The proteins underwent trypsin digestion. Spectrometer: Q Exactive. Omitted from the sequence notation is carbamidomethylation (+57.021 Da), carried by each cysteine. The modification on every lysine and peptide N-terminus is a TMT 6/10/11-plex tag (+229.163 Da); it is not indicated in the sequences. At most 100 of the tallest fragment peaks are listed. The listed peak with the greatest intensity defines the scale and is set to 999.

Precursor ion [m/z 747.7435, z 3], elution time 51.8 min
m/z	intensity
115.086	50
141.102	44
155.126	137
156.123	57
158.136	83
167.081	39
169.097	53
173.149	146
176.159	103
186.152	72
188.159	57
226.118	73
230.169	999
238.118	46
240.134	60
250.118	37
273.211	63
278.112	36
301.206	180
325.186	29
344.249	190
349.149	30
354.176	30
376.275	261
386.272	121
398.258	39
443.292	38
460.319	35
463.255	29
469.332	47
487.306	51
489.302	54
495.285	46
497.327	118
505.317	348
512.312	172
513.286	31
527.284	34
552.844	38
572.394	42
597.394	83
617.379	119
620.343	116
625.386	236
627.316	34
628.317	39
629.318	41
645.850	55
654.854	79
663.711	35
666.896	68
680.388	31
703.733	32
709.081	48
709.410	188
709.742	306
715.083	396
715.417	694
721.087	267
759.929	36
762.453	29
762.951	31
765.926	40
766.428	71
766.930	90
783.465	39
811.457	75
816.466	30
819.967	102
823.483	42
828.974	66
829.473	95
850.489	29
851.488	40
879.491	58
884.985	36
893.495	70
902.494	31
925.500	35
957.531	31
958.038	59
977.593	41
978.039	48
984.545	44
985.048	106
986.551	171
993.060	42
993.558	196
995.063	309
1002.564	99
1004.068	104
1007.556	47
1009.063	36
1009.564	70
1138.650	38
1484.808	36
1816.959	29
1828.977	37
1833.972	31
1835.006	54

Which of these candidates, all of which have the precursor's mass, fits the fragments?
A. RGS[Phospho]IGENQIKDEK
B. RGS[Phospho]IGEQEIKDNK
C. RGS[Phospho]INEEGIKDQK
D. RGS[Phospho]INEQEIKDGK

The answer is A, RGS[Phospho]IGENQIKDEK.

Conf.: 99%
Marked peaks: 376.275 y1 +K, 505.317 y2 +E, 620.343 y3 +D, 977.593 y4 +K, 489.302 y4^2+, 666.896 y7^2+ +NQI, 759.929 y9^2+ +GE, 816.466 y10^2+ +I, 386.272 b1 +R, 443.292 b2 +G, 487.306 y2-H2O, 879.491 y12-H3PO4^2+, 512.312 b3-H3PO4, 925.500 b7-H3PO4, 463.255 b7-H3PO4^2+, 527.284 b8-H3PO4^2+, 762.453 b10-H3PO4^2+, 819.967 b11-H3PO4^2+, 715.083 p-H3PO4^3+, 715.417 internal-IKDE, 230.169 intact tag, 762.951 b10-H3PO4^2+ isotope